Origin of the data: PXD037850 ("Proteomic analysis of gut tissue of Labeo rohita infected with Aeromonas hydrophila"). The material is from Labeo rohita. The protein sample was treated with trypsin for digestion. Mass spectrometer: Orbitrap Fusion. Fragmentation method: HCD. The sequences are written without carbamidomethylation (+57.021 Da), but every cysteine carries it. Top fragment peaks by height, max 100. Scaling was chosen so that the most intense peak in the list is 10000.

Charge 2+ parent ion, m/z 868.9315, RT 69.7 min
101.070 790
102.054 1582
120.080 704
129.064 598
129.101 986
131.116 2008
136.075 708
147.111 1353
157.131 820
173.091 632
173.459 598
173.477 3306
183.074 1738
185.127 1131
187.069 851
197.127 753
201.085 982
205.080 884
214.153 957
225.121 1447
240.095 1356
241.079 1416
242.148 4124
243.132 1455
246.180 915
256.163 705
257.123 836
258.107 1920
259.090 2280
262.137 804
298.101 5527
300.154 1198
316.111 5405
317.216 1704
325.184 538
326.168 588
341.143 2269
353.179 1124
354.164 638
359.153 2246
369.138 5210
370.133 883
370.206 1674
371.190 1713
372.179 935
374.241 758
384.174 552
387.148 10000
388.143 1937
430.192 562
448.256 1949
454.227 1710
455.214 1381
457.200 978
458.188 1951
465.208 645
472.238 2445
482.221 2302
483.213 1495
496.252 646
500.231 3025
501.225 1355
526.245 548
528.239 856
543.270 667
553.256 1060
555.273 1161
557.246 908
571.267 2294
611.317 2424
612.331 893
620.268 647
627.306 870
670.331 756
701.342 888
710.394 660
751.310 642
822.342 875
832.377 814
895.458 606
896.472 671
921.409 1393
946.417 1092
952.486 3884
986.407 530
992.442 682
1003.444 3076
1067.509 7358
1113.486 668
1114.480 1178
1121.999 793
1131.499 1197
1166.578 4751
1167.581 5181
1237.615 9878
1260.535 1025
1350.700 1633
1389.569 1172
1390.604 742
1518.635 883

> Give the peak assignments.
y1 (147.111), y2 (246.180), y3 (317.216), y4 (448.256), y5 (611.317), y8 (895.458), y9 (952.486), y10 (1067.509), y11 (1166.578), y12 (1237.615), y13 (1350.700), b2 (201.085), b3 (316.111), b4 (387.148), b5 (500.231), b6 (571.267), b7 (670.331), y1-H2O (129.101), b2-H2O (183.074), b3-H2O (298.101), b4-H2O (369.138), b5-H2O (482.221), b6-H2O (553.256), a1 (102.054), a2 (173.091), a4 (359.153), a5 (472.238), a6 (543.270), internal-AI-CO (157.131), internal-AI (185.127), internal-AD (187.069), internal-AIA (256.163), internal-ADA (258.107), internal-DAI (300.154), internal-ADAI (371.190), Imm-Q (101.070), Imm-Y (136.075), y11 isotope (1167.581)

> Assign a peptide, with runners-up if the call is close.
EADAIAVDGGQVYMAVK (confidence 99%)

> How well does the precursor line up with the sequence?
The calculated value is m/z 868.9298, and the resulting error is +1.9 ppm.

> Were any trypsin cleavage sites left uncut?
Zero.

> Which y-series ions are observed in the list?
y1, y2, y3, y4, y5, y8, y9, y10, y11, y12 and y13.

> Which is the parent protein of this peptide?
Transferrin variant C (ROHU_005449, A0A498N853), residues 257 to 273 (not unique: other genes encoding it, 1).